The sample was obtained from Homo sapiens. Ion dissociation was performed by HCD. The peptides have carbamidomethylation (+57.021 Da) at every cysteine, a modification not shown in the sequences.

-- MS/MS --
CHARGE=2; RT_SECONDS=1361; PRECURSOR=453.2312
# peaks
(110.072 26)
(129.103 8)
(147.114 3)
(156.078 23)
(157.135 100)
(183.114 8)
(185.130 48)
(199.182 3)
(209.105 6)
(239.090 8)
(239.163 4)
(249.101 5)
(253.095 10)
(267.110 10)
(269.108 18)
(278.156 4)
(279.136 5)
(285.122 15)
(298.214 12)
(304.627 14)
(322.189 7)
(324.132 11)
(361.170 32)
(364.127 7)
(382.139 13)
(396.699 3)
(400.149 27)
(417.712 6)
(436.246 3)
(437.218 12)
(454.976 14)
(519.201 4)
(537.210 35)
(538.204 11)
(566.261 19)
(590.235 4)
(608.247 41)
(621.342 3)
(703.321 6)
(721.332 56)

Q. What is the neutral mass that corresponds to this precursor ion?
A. Evaluating 2 × (m/z − 1.00728) gives 904.448 Da.

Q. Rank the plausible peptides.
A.
1. AILAHDEH (firm)

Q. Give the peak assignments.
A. 156.08: y1+; 285.12: y2+; 400.15: y3+; 537.21: y4+; 269.11: y4++; 608.25: y5+; 304.63: y5++; 721.33: y6+; 361.17: y6++; 417.71: y7++; 185.13: b2+; 298.21: b3+; 621.34: b6+; 267.11: y2-H2O+; 382.14: y3-H2O+; 519.20: y4-H2O+; 590.24: y5-H2O+; 703.32: y6-H2O+; 157.14: a2+; 209.11: internal AH; 253.10: internal HD; 322.19: internal LAH; 324.13: internal AHD; 437.22: internal LAHD; 110.07: imm. H

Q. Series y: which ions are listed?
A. y1, y2, y3, y4, y5, y6 and y7.